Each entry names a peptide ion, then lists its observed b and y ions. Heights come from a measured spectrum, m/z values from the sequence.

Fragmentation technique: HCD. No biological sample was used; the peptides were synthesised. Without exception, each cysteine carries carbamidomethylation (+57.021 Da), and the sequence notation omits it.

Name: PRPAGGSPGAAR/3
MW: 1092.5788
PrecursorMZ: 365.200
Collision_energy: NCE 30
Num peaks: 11
175.1190 332 y1+
236.1373 729 y5++
246.1561 41 y2+
254.1611 248 b2+
268.6506 65 b6++
317.1932 156 y3+
374.2146 999 y4+
471.2674 553 y5+
479.2725 82 b5+
536.2939 457 b6+
623.3260 139 b7+

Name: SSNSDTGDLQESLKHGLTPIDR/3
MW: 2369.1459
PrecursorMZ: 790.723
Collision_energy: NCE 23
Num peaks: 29
175.0713 165 b2+
175.1190 177 y1+
289.1143 89 b3+
376.1463 244 b4+
454.7511 172 y8++
491.1732 232 b5+
500.2827 75 y4+
518.7985 46 y9++
575.3406 36 y10++
592.2209 126 b6+
601.3304 81 y5+
618.8566 115 y11++
683.3779 177 y12++
747.4072 194 y13++
764.2693 61 b8+
771.4359 168 y7+
800.3659 43 b15++
803.9492 339 y14++
828.8766 41 b16++
861.4626 215 y15++
885.4186 83 b17++
889.9734 900 y16++
908.4948 124 y8+
935.9425 38 b18++
940.4973 999 y17++
998.0107 811 y18++
1041.5267 793 y19++
1098.5244 463 b21++
1098.5482 463 y20++

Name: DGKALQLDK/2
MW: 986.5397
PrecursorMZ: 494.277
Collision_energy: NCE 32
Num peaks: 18
147.1128 475 y1+
173.0557 33 b2+
262.1397 440 y2+
301.1506 89 b3+
307.1689 37 b6++
372.1878 225 b4+
375.2238 269 y3+
408.2529 228 y7++
436.7636 645 y8++
485.2718 579 b5+
503.2824 196 y4+
613.3304 151 b6+
616.3665 436 y5+
687.4036 999 y6+
726.4145 107 b7+
815.4985 49 y7+
841.4414 124 b8+
872.5200 59 y8+

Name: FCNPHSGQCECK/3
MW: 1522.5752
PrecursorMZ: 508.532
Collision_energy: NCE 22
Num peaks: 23
147.1128 21 y1+
307.1435 82 y2+
308.1064 407 b2+
328.6341 112 b5++
372.1501 52 b6++
400.6609 17 b7++
422.1493 60 b3+
434.6680 57 y7++
436.1860 10 y3+
464.6902 29 b8++
503.1975 844 y8++
519.2020 6 b4+
544.7054 17 b9++
551.7239 402 y9++
596.2167 44 y4+
608.7453 996 y10++
656.2609 25 b5+
688.7606 999 y11++
724.2753 7 y5+
781.2968 47 y6+
868.3287 123 y7+
1005.3877 8 y8+
1102.4404 18 y9+

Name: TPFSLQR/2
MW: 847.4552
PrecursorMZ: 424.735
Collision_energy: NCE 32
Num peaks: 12
175.1190 125 y1+
199.1077 136 b2+
303.1775 63 y2+
325.6847 16 y5++
346.1761 27 b3+
374.2110 550 y6++
416.2616 135 y3+
433.2082 10 b4+
503.2936 904 y4+
546.2922 2 b5+
650.3621 999 y5+
747.4148 164 y6+

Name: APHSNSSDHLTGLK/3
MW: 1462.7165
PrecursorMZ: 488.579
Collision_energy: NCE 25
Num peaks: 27
147.1128 176 y1+
169.0972 174 b2+
306.1561 92 b3+
317.2183 36 y3+
334.7081 205 y6++
392.2216 20 y7++
418.2660 161 y4+
435.7376 12 y8++
467.1941 158 b9++
479.2536 21 y9++
523.7361 69 b10++
531.3501 157 y5+
536.2751 81 y10++
574.2599 11 b11++
579.7911 493 y11++
594.2631 64 b6+
602.7707 162 b12++
648.3206 999 y12++
659.3127 120 b13++
668.4090 51 y6+
696.8469 75 y13++
783.4359 35 y7+
796.3220 69 b8+
933.3809 14 b9+
957.5000 17 y9+
1071.5430 15 y10+
1158.5750 15 y11+

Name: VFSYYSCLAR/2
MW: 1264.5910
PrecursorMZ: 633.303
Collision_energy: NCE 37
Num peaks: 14
175.1190 209 y1+
246.1561 55 y2+
247.1441 295 b2+
334.1761 92 b3+
359.2401 52 y3+
385.1867 5 y6++
497.2395 6 b4+
519.2708 109 y4+
606.3028 464 y5+
769.3661 591 y6+
932.4294 307 y7+
1019.4615 999 y8+
1020.4495 453 b8+
1166.5299 125 y9+

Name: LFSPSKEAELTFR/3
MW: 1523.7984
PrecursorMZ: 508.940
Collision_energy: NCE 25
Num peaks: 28
175.1190 6 y1+
212.1212 4 y3++
261.1598 148 b2+
268.6632 7 y4++
322.1874 15 y2+
348.1918 39 b3+
368.7030 1 y6++
423.2350 51 y3+
430.7292 3 b8++
433.2243 1 y7++
495.2505 2 b9++
497.2718 20 y8++
532.2766 5 b5+
536.3191 44 y4+
540.7878 41 y9++
589.3142 282 y10++
632.8303 999 y11++
665.3617 29 y5+
706.3644 174 y12++
736.3988 27 y6+
789.4141 3 b7+
860.4512 2 b8+
865.4414 38 y7+
989.4938 9 b9+
993.5364 7 y8+
1080.5684 12 y9+
1102.5779 1 b10+
1177.6212 3 y10+

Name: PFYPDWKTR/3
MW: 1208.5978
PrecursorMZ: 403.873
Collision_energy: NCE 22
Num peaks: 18
175.1190 16 y1+
202.6344 15 y3++
245.1284 178 b2+
276.1666 142 y2+
295.6741 999 y4++
353.1876 12 y5++
401.7140 380 y6++
404.2616 163 y3+
408.1918 221 b3+
483.2456 372 y7++
505.2445 9 b4+
556.7798 189 y8++
590.3409 52 y4+
620.2715 307 b5+
705.3679 33 y5+
802.4206 193 y6+
806.3508 8 b6+
965.4839 3 y7+

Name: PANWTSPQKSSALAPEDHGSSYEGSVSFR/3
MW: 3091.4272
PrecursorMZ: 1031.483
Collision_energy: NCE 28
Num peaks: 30
169.0972 11 b2+
175.1190 20 y1+
283.1401 32 b3+
469.2194 11 b4+
652.3413 14 y6+
656.7994 30 y12++
657.2991 25 b6+
714.3129 19 y13++
781.3839 11 y7+
827.3606 90 y15++
862.8792 18 y16++
944.4472 9 y8+
959.4581 10 b18++
998.4557 8 y19++
1031.4792 999 y9+
1031.4849 999 b20++
1106.0193 8 y21++
1118.5112 18 y10+
1175.5327 52 y11+
1218.5750 47 y23++
1262.0909 29 y24++
1312.5917 44 y12+
1312.6147 44 y25++
1342.6147 8 b26++
1368.6907 10 b13+
1405.6544 13 y26++
1427.6187 8 y13+
1439.7278 16 b14+
1653.7140 31 y15+
1724.7511 9 y16+

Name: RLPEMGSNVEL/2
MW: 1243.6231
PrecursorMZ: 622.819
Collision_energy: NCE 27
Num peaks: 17
132.1019 195 y1+
261.1445 166 y2+
270.1924 155 b2+
342.6785 66 b6++
360.2129 25 y3+
386.1945 31 b7++
443.2160 170 b8++
492.7502 532 b9++
496.2878 163 b4+
557.2715 118 b10++
627.3283 158 b5+
684.3497 118 b6+
771.3818 146 b7+
885.4247 999 b8+
975.4452 53 y9+
984.4931 978 b9+
1113.5358 366 b10+